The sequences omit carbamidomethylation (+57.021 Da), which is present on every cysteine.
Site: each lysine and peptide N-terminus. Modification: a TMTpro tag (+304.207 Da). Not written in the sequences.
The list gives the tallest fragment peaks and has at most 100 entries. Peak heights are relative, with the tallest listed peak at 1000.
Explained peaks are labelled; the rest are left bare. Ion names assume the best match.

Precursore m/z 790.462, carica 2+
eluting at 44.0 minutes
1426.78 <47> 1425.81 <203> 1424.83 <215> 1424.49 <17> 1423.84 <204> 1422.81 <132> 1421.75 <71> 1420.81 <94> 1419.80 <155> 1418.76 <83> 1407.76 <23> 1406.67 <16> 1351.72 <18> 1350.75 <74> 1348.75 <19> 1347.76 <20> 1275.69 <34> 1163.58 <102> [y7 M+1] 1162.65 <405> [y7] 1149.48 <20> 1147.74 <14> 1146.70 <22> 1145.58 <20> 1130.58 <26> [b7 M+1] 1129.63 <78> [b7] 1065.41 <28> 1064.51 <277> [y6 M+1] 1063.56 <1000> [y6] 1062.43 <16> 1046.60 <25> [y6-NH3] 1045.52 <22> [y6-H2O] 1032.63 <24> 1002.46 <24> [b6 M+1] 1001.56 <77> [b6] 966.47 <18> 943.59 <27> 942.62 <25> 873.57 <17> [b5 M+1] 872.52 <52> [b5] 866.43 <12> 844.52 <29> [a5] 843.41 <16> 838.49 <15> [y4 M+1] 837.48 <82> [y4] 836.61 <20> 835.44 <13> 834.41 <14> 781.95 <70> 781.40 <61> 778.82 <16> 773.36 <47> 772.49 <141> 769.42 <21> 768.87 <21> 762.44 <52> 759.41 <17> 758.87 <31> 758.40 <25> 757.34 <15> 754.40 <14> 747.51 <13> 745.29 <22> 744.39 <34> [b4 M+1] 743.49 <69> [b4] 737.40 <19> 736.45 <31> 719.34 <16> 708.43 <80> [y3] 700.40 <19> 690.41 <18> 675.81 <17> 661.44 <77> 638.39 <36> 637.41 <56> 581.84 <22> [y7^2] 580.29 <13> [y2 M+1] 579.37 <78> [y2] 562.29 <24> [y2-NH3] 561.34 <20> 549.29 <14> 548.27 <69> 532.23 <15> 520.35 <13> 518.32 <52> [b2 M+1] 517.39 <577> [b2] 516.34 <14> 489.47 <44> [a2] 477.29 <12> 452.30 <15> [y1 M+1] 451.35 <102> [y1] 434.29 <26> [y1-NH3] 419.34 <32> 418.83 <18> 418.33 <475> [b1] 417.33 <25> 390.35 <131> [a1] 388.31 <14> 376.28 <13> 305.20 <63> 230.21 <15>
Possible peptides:
1) IVPEEEQK | very high, 99%
Modifications: only the fixed ones
Theoretical neutral mass: 1578.9114 Da
Intensity explained: 58%
Bond coverage: 6 of 7
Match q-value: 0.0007
Source protein: Interferon regulatory factor 8 (IRF8, Q02556)
Protein positions: 112-119
Organism: Homo sapiens
Order taken from the database: P3-E4

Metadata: Sampled organism(s): Homo sapiens. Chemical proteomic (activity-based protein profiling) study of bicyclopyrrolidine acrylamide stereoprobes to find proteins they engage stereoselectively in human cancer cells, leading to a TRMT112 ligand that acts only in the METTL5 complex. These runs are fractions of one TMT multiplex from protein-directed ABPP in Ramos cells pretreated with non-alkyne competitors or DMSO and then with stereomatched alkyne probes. Sample details: strain: Ramos; material: cells; extract: streptavidin enrichment of probe-labelled proteins (protein-directed ABPP); method: TMT multiplex, MS3, Orbitrap; multiplexed conditions: DMSO or competitors FWG-1A, FWG-1B, FWG-2A, FWG-2B (50 µM, 3 h) followed by alkyne probes FWG-3A, FWG-3B, FWG-4A, FWG-4B (10 µM, 1 h); fraction: 05. Digestion protease: trypsin. The experiment used CID for fragmentation. Fragment m/z values are accurate only to about 0.5.